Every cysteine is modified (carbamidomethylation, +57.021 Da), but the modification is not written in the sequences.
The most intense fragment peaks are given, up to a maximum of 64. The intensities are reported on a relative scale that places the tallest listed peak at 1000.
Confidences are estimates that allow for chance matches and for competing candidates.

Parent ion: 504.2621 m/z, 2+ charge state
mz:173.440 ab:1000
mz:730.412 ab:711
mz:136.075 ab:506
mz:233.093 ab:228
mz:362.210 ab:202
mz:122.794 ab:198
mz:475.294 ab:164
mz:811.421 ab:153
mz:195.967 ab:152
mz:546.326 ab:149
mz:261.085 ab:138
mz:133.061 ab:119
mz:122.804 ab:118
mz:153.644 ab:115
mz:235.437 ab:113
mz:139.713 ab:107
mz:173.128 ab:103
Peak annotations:
136.08 → imm(Y)
261.09 → b2-NH3
362.21 → y3
475.29 → y4
546.33 → y5
730.41 → y7
Best candidate: YNPSALTNK
Chance of being right: 0.99
Competing matches: none in contention
Monoisotopic mass: 1006.5084 Da
Error: +1.3 ppm
Bond coverage: 4 of 8
Protein: Intraflagellar transport protein 88 homolog (Ift88, Q61371)
Protein positions: 482-490
Species: Mus musculus
Residues whose order the peaks leave open: Y1-N2, P3-S4, T7-K9

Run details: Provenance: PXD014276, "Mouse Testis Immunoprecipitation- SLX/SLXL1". This one is from Mus musculus. Conditions of this sample: material: testis lysate; treatment: SLX/SLXL1 antibody immunoprecipitation. The protease used was trypsin. These are HCD spectra.